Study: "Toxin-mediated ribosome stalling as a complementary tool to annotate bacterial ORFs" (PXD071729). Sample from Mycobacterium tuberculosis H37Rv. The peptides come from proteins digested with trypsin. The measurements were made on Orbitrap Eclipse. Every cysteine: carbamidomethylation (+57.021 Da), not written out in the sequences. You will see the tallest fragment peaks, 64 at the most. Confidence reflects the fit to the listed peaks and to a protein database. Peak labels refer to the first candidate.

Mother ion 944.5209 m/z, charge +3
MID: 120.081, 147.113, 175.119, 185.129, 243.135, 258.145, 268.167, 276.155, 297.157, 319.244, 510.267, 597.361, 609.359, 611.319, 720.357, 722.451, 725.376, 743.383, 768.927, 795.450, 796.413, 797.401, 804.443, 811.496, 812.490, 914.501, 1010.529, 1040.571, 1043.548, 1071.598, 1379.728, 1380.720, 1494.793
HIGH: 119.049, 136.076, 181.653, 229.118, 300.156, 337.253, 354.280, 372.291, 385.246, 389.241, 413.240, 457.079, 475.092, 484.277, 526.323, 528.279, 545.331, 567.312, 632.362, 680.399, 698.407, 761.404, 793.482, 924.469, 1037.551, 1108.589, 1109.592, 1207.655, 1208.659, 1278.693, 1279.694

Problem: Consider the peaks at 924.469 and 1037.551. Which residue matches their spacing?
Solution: The separation is 113.082, consistent with leucine or isoleucine (L/I) at residue mass 113.084.

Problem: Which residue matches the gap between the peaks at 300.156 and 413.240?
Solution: The difference is 113.084, which corresponds to leucine or isoleucine (L/I), residue mass 113.084.

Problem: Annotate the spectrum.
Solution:
* 147.11 = y1
* 276.16 = y2
* 389.24 = y3
* 545.33 = y5
* 632.36 = y6
* 761.40 = y7
* 924.47 = y8
* 1037.55 = y9
* 1108.59 = y10
* 1207.66 = y11
* 1278.69 = y12
* 229.12 = b2
* 300.16 = b3
* 413.24 = b4
* 526.32 = b5
* 597.36 = b6
* 698.41 = b7
* 811.50 = b8
* 258.15 = y2-H2O
* 1109.59 = y22-NH3++
* 680.40 = b7-H2O
* 793.48 = b8-H2O
* 1208.66 = b13-NH3
* 385.25 = a4
* 185.13 = int(AL)
* 243.14 = int(LE)
* 136.08 = immonium Y
* 1279.69 = y12 M+1

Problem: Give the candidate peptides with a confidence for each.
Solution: IDALLATLGGQTALNTAVALYESGVLEK
Estimated confidence: 99%
Other contenders: none

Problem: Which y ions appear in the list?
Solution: y1, y2, y3, y5, y6, y7, y8, y9, y10, y11 and y12.

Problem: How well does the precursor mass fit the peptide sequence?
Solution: The error is +2.9 ppm, given a calculated m/z of 944.5182.

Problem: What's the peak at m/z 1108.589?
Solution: For m/z 1108.589, the assignment is y10: the last 10 residues (ALYESGVLEK), charge 1+.

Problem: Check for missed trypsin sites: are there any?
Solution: Zero missed sites.